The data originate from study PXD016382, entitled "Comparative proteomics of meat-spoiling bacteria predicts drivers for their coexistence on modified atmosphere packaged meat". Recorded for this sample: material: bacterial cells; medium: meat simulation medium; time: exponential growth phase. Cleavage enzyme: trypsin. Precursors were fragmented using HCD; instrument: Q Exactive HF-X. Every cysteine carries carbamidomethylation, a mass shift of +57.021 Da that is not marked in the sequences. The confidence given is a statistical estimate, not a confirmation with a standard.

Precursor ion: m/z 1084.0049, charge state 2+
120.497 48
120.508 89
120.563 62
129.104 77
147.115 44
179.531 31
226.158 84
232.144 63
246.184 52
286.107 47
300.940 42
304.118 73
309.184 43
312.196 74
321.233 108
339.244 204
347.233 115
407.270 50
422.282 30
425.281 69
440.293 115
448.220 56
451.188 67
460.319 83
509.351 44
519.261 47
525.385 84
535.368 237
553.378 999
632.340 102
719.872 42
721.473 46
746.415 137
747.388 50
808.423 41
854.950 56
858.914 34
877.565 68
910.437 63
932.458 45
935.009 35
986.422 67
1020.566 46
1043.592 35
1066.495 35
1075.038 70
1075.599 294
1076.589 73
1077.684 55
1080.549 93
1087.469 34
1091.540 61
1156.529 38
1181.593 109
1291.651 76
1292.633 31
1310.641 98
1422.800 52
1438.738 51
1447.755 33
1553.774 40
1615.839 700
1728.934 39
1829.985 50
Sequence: SSEFYDKETGLYDLASEGR
Confidence: 0.99
Modified residues: none
Chemical formula: C94H139N23O36
Matched intensity: 19%
Cleavages seen: 12 of 18
Taxon: Carnobacterium divergens
Cleavage: one end was not made by the enzyme
Order not shown by the fragments: S1-E3, G10-L11, Y12-D13, S16-E17, G18-R19
Peaks accounted for:
1181.59,y11
632.34,y6
1310.64,y12
1080.55,y10
304.12,b3
451.19,b4
986.42,b8
232.14,y2
910.44,y8
448.22,y4
1438.74,y13
519.26,y5
286.11,b3-H2O
932.46,y16 2+
719.87,y13 2+
1553.77,y14
858.91,y15 2+
1087.47,b9
1292.63,y12-H2O